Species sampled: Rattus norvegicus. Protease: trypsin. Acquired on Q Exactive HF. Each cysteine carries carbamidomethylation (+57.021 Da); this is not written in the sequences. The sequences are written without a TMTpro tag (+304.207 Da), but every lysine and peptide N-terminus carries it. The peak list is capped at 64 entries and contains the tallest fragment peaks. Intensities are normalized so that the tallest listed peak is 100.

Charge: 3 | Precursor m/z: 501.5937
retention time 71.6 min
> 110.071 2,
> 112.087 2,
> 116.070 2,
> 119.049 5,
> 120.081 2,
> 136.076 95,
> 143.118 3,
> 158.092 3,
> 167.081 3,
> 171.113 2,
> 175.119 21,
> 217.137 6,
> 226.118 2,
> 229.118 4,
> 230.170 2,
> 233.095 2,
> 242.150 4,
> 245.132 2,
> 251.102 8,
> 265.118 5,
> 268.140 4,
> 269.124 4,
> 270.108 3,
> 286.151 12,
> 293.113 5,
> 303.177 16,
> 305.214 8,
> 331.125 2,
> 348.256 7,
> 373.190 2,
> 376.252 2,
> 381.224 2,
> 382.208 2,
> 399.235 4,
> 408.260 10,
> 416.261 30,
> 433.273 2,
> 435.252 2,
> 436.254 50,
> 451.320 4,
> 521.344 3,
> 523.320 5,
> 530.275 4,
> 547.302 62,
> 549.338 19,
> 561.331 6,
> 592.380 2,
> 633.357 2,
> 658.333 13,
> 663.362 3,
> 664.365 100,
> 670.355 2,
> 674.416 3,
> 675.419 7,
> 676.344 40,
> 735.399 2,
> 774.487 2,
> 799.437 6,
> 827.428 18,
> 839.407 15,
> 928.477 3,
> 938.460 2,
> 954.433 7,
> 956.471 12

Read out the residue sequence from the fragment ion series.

The precursor ion at m/z 501.5937 carries charge 3+, so its neutral mass is 1501.759 Da.

y-ion series, C-terminus onward, starting at 19.018 (water plus a proton):
y1 175.119: +156.101 = R
y2 303.177: +128.058 = Q
y3 416.261: +113.084 = L/I
y4 547.302: +131.041 = M
y5 676.344: +129.042 = E
y6 839.407: +163.063 = Y
y7 954.433: +115.026 = D
Delta (MH+ - last y): 548.33 = maybe F + P, or L/I + M, after taking off the terminal +304.21; order not shown

From the N-terminus, the b series, with one proton (1.007) as its origin:
b1 436.254: +435.247 = M with the terminal +304.21
b2 549.338: +113.084 = L/I
b3 664.365: +115.027 = D
b4 827.428: +163.063 = Y
b5 956.471: +129.043 = E

We match the spectrum to MLDYEMLQR, calculated mass 1501.759 Da. Note that the steps do not separate L from I.

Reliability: 99%
Peak annotations: b3+ = 664.365; imm(Y) = 136.076; y4+ = 547.302; b1+ = 436.254; y5+ = 676.344; y3+ = 416.261; y1+ = 175.119; b2+ = 549.338; b4+ = 827.428; y2+ = 303.177; y6+ = 839.407; y5-H2O+ = 658.333; b5+ = 956.471; y2-NH3+ = 286.151; a1+ = 408.260; tag ion = 305.214; y7+ = 954.433; a4+ = 799.437; internal ML-CO = 217.137; internal YE = 293.113; internal YE-CO = 265.118; y3-NH3+ = 399.235; y4-NH3+ = 530.275; internal LQ = 242.150; internal LD = 229.118; y1-NH3+ = 158.092; a5+ = 928.477; a2+ = 521.344; b5-H2O+ = 938.460; internal ML = 245.132; internal MLQ = 373.190; imm(R-NH3) = 112.087